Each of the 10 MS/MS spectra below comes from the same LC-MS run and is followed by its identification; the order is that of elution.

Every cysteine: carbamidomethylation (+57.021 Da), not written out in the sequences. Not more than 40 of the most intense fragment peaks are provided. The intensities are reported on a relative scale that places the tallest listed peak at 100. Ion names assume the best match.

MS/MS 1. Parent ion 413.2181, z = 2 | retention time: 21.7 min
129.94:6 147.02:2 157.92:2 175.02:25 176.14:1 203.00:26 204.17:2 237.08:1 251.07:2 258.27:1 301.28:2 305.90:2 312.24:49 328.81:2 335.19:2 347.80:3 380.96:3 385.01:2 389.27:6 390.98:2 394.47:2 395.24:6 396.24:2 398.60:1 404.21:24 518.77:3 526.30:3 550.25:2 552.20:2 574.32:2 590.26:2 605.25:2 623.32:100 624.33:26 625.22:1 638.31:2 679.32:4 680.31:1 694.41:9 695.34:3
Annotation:
mz,ion
389.27,y3 +IEK
526.30,y4 +H
623.32,y5 +P
312.24,y5(2+)
694.41,y6 +A
347.80,y6(2+)
203.00,b2 +MA
679.32,b6
605.25,y5-18
175.02,a2
404.21,parent-18(2+)
624.33,y5 M+1
680.31,b6 M+1
695.34,y6 M+1
Peptide: MAPHIEK, probability 0.99
Matched intensity: 83%; From protein: 2-C-methyl-D-erythritol 2,4-cyclodiphosphate synthase (ispF, A0A7W0BZH1); Neutral mass: 824.422 Da; Residues whose order the peaks leave open: I5-E6

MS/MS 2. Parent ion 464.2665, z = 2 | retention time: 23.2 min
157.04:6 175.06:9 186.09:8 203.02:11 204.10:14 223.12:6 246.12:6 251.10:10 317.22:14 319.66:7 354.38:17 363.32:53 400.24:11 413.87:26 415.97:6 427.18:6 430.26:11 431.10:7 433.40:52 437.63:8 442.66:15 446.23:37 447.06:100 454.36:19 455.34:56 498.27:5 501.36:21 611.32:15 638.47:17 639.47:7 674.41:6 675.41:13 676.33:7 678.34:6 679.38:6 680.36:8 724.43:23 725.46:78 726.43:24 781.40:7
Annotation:
mz,ion
204.10,y2 +GK
317.22,y3 +I
430.26,y4 +L
501.36,y5 +A
251.10,y5(2+)
638.47,y6 +H
319.66,y6(2+)
725.46,y7 +S
363.32,y7(2+)
413.87,y8(2+) +T
203.02,b2 +TT
427.18,b4 +SH
498.27,b5 +A
611.32,b6 +L
724.43,b7 +I
781.40,b8 +G
354.38,y7-18(2+)
175.06,a2
455.34,parent-18(2+)
639.47,y6 M+1
726.43,y7 M+1
Peptide: TTSHALIGK, probability 0.99
Matched intensity: 57%; From protein: Sporulation-control protein (HNR31_002196, A0A7W0BYX0); Neutral mass: 926.518 Da; Residues whose order the peaks leave open: none

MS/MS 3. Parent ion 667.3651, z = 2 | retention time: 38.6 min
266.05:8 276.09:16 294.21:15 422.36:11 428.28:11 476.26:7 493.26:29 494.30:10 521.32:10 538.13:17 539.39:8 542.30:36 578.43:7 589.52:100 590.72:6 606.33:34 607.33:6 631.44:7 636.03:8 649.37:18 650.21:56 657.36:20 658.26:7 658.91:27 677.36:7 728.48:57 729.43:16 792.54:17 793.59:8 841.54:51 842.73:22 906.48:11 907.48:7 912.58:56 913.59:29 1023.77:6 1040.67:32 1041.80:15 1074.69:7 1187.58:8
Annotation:
mz,ion
428.28,y4
542.30,y5 +N
657.36,y6 +D
728.48,y7 +A
841.54,y8 +I
912.58,y9 +A
1040.67,y10 +Q
589.52,y11(2+) +H
294.21,b3 +GVH
422.36,b4 +Q
493.26,b5 +A
606.33,b6 +I
677.36,b7 +A
792.54,b8 +D
906.48,b9 +N
1074.69,b11 +PA
1187.58,b12 +L
276.09,b3-18
476.26,b5-17
578.43,a6
494.30,b5 M+1
607.33,b6 M+1
658.26,y6 M+1
729.43,y7 M+1
793.59,b8 M+1
842.73,y8 M+1
907.48,b9 M+1
913.59,y9 M+1
1041.80,y10 M+1
Peptide: GVHQAIADNPALK, probability 0.99
Matched intensity: 79%; From protein: Alanine dehydrogenase (HNR31_001177, A0A7V9Z5G0); Neutral mass: 1332.716 Da; Residues whose order the peaks leave open: G1-V2, P10-A11

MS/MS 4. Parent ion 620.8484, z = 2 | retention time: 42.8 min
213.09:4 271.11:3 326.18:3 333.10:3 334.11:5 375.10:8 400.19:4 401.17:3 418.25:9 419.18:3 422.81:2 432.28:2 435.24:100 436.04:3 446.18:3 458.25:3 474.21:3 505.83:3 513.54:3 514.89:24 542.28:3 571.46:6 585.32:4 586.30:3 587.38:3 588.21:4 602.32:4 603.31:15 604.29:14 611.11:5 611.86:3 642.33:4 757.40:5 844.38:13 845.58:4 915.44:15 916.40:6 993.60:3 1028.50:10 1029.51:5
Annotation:
mz,ion
418.25,y4
642.33,y6 +SH
757.40,y7 +D
844.38,y8 +S
422.81,y8(2+)
915.44,y9 +A
458.25,y9(2+)
1028.50,y10 +I
514.89,y10(2+)
213.09,b2 +VL
326.18,b3 +I
993.60,b10
400.19,y4-18
611.86,parent-18(2+)
419.18,y4 M+1
916.40,y9 M+1
1029.51,y10 M+1
Peptide: VLIASDSHGLTK, probability 0.99
Matched intensity: 36%; From protein: Phosphoesterase (HNR31_000454, A0A7V9Z444); Neutral mass: 1239.682 Da; Residues whose order the peaks leave open: V1-L2, S7-H8, G9-L10, T11-K12

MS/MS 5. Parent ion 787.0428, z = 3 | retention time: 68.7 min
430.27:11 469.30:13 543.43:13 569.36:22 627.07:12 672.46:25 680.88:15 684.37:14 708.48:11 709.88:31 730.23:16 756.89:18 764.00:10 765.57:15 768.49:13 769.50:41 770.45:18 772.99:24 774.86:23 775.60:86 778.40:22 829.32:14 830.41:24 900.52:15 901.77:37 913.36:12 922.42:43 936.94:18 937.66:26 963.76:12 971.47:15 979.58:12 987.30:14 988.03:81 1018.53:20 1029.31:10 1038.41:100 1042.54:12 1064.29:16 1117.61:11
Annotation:
mz,ion
830.41,y8
901.77,y16(2+)
1038.41,y19(2+) +TTA
730.23,y20(3+) +L
765.57,b14(2+)
469.30,b5-18 or y4-18
672.46,y6 or b7
936.94,y17(2+) or b18(2+)
Peptide: GNLTTANTDYLHDIGTANPQDK, probability 0.90
Matched intensity: 26%; From protein: YVTN family beta-propeller protein (HNR31_000666, A0A7V9Z4K9); Neutral mass: 2358.107 Da; Residues whose order the peaks leave open: G1-N2, T4-A6, N7-I14, G15-K22

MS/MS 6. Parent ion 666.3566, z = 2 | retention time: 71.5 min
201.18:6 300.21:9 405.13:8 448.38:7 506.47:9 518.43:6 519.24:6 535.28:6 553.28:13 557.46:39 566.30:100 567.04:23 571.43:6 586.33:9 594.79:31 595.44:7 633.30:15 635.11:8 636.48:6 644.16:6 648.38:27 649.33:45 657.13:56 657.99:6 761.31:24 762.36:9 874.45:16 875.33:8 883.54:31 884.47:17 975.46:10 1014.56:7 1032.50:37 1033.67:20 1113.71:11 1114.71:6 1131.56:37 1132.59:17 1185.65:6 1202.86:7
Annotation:
mz,ion
405.13,y3 +EEK
518.43,y4 +I
633.30,y5 +D
761.31,y6 +Q
874.45,y7 +L
975.46,y8 +T
1032.50,y9 +G
1131.56,y10 +V
566.30,y10(2+)
201.18,b2 +TV
300.21,b3 +V
571.43,b6 +GTL
1185.65,b11
1014.56,y9-18
557.46,y10-18(2+)
553.28,b6-18
657.13,parent-18(2+)
762.36,y6 M+1
875.33,y7 M+1
1033.67,y9 M+1
1132.59,y10 M+1
Peptide: TVVGTLQDIEEK, probability 0.99
Matched intensity: 63%; From protein: Uroporphyrinogen-III C-methyltransferase (HNR31_002698, A0A7W0C0U4); Neutral mass: 1330.699 Da; Residues whose order the peaks leave open: T1-V2

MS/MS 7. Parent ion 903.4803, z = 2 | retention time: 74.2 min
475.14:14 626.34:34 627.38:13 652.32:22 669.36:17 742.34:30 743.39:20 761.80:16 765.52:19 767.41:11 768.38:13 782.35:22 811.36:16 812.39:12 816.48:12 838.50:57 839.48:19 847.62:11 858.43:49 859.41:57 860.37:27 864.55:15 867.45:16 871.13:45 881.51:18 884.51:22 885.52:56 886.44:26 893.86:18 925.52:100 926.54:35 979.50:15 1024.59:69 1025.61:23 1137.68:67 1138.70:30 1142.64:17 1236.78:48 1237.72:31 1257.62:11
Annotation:
mz,ion
626.34,y6
838.50,y8 +PD
925.52,y9 +S
1024.59,y10 +V
1137.68,y11 +I
1236.78,y12 +V
669.36,b6
881.51,b8 +IV
816.48,b16(2+)
652.32,b6-17
765.52,b7-17
864.55,b8-17
627.38,y6 M+1
839.48,y8 M+1
926.54,y9 M+1
1025.61,y10 M+1
1138.70,y11 M+1
1237.72,y12 M+1
Peptide: NLNDIVIVSPDHGGVTR, probability 0.99
Matched intensity: 55%; From protein: Ribose-phosphate pyrophosphokinase (prs, A0A7V9Z9Z5); Neutral mass: 1804.946 Da; Residues whose order the peaks leave open: N1-I5, P10-D11, H12-T16

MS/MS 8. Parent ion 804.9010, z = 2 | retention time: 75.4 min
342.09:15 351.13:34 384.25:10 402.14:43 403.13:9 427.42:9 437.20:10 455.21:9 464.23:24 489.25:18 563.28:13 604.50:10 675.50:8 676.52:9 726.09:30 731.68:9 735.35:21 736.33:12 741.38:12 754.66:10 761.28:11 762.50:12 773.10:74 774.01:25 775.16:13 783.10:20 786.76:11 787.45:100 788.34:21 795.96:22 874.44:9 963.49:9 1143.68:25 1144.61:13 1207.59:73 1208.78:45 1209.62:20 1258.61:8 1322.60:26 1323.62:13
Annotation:
mz,ion
735.35,y6
963.49,y8 +EV
1207.59,y10 +PM[Oxidation]
604.50,y10(2+)
1322.60,y11 +D
726.09,y12(2+) +K
402.14,b4
874.44,b8
675.50,b12(2+)
384.25,b4-18
795.96,parent-18(2+)
403.13,b4 M+1
736.33,y6 M+1
1208.78,y10 M+1
1323.62,y11 M+1
Peptide: TGKDPM[Oxidation]EVFEQALK, probability 0.99
Matched intensity: 39%; From protein: Small ribosomal subunit protein uS7 (rpsG, A0A7V9Z9X6); Neutral mass: 1607.787 Da; Residues whose order the peaks leave open: T1-G2, P5-M6, E7-V8, F9-A12, L13-K14

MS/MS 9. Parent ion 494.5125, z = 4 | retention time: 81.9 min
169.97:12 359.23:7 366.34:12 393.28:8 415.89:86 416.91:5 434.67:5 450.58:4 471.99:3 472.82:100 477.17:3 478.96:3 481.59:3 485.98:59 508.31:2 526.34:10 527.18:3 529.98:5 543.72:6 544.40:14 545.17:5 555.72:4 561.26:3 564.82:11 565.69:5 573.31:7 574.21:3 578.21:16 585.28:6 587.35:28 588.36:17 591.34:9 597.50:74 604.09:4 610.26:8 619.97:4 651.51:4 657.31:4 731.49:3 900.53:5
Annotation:
mz,ion
359.23,y3 +PSR
731.49,y6 +PFK
366.34,y6(2+)
415.89,y7(2+) +V
529.98,y9(2+) +ID
587.35,y10(2+) +D
651.51,y11(2+) +K
544.40,y14(3+) +SEL
561.26,b5
573.31,b10(2+)
578.21,y15(3+) or y10-18(2+)
591.34,y16-18(3+) or y16-17(3+)
Peptide: WGTSELKDIDVPFKPSR, probability 0.99
Matched intensity: 34%; From protein: Aconitate hydratase (HNR31_003237, A0A7V9Z9G2); Neutral mass: 1974.021 Da; Residues whose order the peaks leave open: W1-T3, S4-E5, I9-D10, P12-K14, P15-R17

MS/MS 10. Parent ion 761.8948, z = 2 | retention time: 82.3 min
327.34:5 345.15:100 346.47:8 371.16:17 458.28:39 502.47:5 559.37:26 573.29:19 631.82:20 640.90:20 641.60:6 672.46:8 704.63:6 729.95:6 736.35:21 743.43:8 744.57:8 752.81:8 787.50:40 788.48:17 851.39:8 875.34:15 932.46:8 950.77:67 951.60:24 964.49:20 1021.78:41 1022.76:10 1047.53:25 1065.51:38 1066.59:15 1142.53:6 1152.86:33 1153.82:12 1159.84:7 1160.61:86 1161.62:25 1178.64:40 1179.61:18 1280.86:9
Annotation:
mz,ion
345.15,y3 +PTK
458.28,y4 +I
559.37,y5 +T
672.46,y6 +I
787.50,y7 +D
950.77,y8 +Y
1021.78,y9 +A
1152.86,y10 +M
1280.86,y11 +Q
640.90,y11(2+)
371.16,b3 +IEQ
573.29,b5 +MA
736.35,b6 +Y
851.39,b7 +D
964.49,b8 +I
1065.51,b9 +T
1178.64,b10 +I
327.34,y3-18
932.46,y8-18
631.82,y11-18(2+)
1047.53,b9-18
1160.61,b10-18
752.81,parent-18(2+)
788.48,y7 M+1
951.60,y8 M+1
1022.76,y9 M+1
1066.59,b9 M+1
1153.82,y10 M+1
1179.61,b10 M+1
Peptide: IEQMAYDITIPTK, probability 0.99
Matched intensity: 89%; From protein: Enoyl-CoA hydratase/carnithine racemase (HNR31_002151, A0A7W0BYV6); Neutral mass: 1521.775 Da; Residues whose order the peaks leave open: I1-E2, P11-K13

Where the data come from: The sample was obtained from Thermaerobacillus caldiproteolyticus. Culture supernatant after 12 h at 55°C in casein medium; proteins precipitated with TCA/acetone, denatured in guanidine-HCl, reduced, alkylated, trypsin digested, ZipTip C18 desalted; LC-MS/MS on LTQ Orbitrap Elite. Recorded for this sample: strain: 1A02591; material: culture supernatant (secretome); medium: casein medium (0.3% casein, 0.2% yeast extract, artificial seawater, pH 7.5); time: 12 h growth at 55°C; extract: TCA/acetone precipitated proteins, trypsin digest; genome: JAEILW000000000. Proteins were cut into peptides with trypsin. Acquired on LTQ Orbitrap Elite with CID. MS2 resolution: low (0.5 m/z tolerance).